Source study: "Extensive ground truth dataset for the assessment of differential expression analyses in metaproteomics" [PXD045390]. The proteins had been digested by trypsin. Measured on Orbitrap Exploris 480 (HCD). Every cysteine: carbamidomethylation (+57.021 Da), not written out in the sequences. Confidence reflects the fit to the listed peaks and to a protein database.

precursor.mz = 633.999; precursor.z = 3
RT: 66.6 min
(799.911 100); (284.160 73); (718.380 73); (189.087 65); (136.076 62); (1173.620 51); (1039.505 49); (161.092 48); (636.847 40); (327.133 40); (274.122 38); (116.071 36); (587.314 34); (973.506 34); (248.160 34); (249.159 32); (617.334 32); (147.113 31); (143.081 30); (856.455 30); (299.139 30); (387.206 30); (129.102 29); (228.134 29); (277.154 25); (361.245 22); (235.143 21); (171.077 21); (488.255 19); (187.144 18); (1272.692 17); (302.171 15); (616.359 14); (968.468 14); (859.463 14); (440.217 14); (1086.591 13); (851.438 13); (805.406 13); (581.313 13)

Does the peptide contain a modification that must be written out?
No, none.

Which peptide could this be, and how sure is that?
STIYYVSLNNKNENLK (confidence 0.99)

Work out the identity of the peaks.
[(129.102, "y1-18"), (136.076, "imm(Y)"), (147.113, "y1"), (161.092, "a2"), (171.077, "b2-18"), (189.087, "b2"), (228.134, "internal LN"), (249.159, "internal IY-28"), (277.154, "internal IY"), (284.160, "b3-18"), (299.139, "internal YY-28"), (302.171, "b3"), (327.133, "internal YY"), (440.217, "internal IYY"), (587.314, "y10^2"), (636.847, "y11^2"), (718.380, "y12^2"), (799.911, "y13^2"), (856.455, "y14^2"), (859.463, "y7"), (973.506, "y8"), (1086.591, "y9"), (1173.620, "y10"), (1272.692, "y11")]